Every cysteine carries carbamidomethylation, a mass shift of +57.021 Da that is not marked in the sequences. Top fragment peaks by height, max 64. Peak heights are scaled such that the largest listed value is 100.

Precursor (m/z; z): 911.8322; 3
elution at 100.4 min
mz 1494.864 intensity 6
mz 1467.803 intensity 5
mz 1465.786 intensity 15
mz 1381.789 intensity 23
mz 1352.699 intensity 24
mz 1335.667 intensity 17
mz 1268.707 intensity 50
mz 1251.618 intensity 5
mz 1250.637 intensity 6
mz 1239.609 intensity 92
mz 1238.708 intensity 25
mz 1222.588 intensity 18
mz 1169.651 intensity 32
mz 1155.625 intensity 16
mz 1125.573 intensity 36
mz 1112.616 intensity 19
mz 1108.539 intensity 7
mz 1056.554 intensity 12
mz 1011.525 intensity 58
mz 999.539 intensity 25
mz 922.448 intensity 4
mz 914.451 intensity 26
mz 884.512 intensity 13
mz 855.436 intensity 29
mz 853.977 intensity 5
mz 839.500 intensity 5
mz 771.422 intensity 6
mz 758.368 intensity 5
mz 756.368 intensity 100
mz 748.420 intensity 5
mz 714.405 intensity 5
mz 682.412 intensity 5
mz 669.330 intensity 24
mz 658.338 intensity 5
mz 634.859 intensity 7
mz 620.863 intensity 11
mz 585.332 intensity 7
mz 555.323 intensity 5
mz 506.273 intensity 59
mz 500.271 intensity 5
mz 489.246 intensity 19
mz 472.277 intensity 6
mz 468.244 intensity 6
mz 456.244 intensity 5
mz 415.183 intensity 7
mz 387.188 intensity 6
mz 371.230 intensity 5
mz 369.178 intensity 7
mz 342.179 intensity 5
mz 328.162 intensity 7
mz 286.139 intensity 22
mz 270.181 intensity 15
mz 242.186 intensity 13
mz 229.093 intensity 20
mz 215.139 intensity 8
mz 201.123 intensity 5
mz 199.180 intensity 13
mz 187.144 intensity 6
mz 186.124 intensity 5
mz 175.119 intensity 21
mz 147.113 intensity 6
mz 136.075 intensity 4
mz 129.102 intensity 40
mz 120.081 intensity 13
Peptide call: IKETIEGLDIGVLINNVGVSYPYAR
Certainty: 0.98
Modifications: none; Formula: C124H201N31O38; Monoisotopic mass: 2732.4749 Da; Intensity explained: 77%; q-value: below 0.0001; Taxon: Solanum lycopersicum; Order taken from the database: I1-K2, I5-E6, V17-G18, P22-A24
Interpreted peaks: 136.075 (imm(Y)); 175.119 (y_1); 187.144 (internal TI-CO); 215.139 (internal TI); 229.093 (internal NN); 242.186 (b_2); 270.181 (internal IGV); 286.139 (internal GLD); 328.162 (internal NNV); 342.179 (internal INN); 371.230 (b_3); 415.183 (internal EGLD); 472.277 (b_4); 489.246 (y_4-NH3); 500.271 (b_9^2); 506.273 (y_4); 585.332 (b_11^2); 634.859 (b_12^2); 669.330 (y_5); 714.405 (b_6); 756.368 (y_6); 771.422 (b_7); 855.436 (y_7); 884.512 (b_8); 999.539 (b_9); 1011.525 (y_9); 1108.539 (y_10-NH3); 1112.616 (b_10); 1125.573 (y_10); 1169.651 (b_11); 1222.588 (y_11-NH3); 1239.609 (y_11); 1268.707 (b_12); 1335.667 (y_12-NH3); 1352.699 (y_12); 1381.789 (b_13); 1465.786 (y_13); 1494.864 (b_14)

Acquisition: Material from Solanum lycopersicum was analysed. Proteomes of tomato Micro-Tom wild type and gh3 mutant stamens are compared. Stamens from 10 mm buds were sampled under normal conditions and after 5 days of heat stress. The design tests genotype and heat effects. Enzymatic digestion was performed using trypsin. Measurements were performed with Q Exactive as the instrument.